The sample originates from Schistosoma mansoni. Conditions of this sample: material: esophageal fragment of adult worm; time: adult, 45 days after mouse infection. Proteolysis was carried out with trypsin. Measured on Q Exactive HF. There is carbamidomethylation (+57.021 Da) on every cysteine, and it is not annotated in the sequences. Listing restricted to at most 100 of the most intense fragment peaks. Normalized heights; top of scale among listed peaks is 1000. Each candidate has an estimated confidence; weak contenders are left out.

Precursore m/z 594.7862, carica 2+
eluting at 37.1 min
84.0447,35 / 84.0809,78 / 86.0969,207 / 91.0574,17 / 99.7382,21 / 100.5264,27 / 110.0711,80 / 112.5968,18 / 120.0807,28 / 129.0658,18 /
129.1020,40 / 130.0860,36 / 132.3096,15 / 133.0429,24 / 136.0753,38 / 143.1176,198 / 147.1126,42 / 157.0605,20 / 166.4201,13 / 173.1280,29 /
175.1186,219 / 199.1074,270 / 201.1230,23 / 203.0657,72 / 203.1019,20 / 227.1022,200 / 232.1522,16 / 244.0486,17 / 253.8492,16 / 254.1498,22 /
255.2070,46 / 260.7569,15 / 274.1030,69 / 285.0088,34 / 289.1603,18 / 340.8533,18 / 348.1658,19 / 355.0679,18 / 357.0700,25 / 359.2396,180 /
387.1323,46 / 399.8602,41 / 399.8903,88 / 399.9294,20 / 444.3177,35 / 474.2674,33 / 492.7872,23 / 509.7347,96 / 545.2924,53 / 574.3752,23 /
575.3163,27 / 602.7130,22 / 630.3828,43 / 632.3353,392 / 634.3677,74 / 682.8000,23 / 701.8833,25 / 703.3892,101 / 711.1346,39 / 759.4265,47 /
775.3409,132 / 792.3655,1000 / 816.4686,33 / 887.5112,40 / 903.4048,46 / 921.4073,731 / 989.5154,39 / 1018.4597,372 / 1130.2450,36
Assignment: GIPECGTDALR (high)
PTMs: only the fixed ones | Chemical formula: C48H81N15O18S | Calculated monoisotopic mass: 1187.5605 Da | Explained intensity: 72% | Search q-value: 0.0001 | Organism: Schistosoma mansoni | Residues the ladder does not order: G1-I2, A9-L10
Labelled peaks: 175.1186 [y1]; 359.2396 [y3]; 474.2674 [y4]; 575.3163 [y5]; 632.3353 [y6]; 792.3655 [y7]; 921.4073 [y8]; 1018.4597 [y9]; 509.7347 [y9^2+]; 775.3409 [y7-17]; 903.4048 [y8-18]; 143.1176 [a2]; 199.1074 [internal-PE-28]; 227.1022 [internal-PE]; 274.1030 [internal-GTD]; 387.1323 [internal-PEC]; 84.0447 [immonium E-18]; 86.0969 [immonium L/I]; 133.0429 [immonium C(cam)]
Probably co-isolated: VTTEEGELLAK/2 at m/z 595.32, with 147.1126 [y1]; 201.1230 [b2]; 444.3177 [y4]; 630.3828 [y6]; 759.4265 [y7]; 989.5154 [y9]